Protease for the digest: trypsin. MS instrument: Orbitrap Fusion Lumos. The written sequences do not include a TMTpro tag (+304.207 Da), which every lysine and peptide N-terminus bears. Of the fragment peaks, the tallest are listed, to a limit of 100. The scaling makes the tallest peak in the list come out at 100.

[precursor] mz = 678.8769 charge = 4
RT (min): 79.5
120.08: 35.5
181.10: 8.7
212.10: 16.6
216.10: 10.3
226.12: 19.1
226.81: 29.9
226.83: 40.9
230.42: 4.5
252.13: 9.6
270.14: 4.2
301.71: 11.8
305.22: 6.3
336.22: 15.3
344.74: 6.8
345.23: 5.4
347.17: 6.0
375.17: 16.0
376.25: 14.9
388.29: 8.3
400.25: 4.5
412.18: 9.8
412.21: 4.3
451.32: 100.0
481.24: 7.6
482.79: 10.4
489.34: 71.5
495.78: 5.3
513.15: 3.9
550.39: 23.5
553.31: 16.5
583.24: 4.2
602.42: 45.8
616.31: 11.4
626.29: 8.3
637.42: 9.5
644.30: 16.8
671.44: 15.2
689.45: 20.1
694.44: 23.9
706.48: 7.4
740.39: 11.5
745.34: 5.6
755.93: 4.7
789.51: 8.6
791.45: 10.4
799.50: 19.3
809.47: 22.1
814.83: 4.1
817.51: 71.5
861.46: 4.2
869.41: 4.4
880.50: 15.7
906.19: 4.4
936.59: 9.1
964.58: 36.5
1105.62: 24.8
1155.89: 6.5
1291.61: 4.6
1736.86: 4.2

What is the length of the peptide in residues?
Residue count: 20.

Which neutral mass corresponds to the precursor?
2711.478 Da; that is (m/z − 1.00728) times 4.

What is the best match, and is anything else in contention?
ALLSQFPTAPNYPQADGSVK, probability 0.99

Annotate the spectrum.
120.08	F immonium
212.10	internal PN
216.10	internal SQ
226.12	internal PQ
252.13	internal PTA-H2O
270.14	internal PTA
305.22	intact tag
375.17	internal PNY
376.25	b1
412.18	internal PQAD
451.32	y1
481.24	internal PTAPN
489.34	b2
495.78	y7-H2O^2+
550.39	y2
553.31	y8^2+
602.42	b3
637.42	y3
644.30	internal PTAPNY
671.44	b4-H2O
689.45	b4
694.44	y4
740.39	y11^2+
789.51	a5
799.50	b5-H2O
809.47	y5
817.51	b5
880.50	y6
936.59	a6
964.58	b6
1105.62	y8

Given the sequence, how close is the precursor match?
By calculation the m/z is 678.8768, which means an error of +0.2 ppm.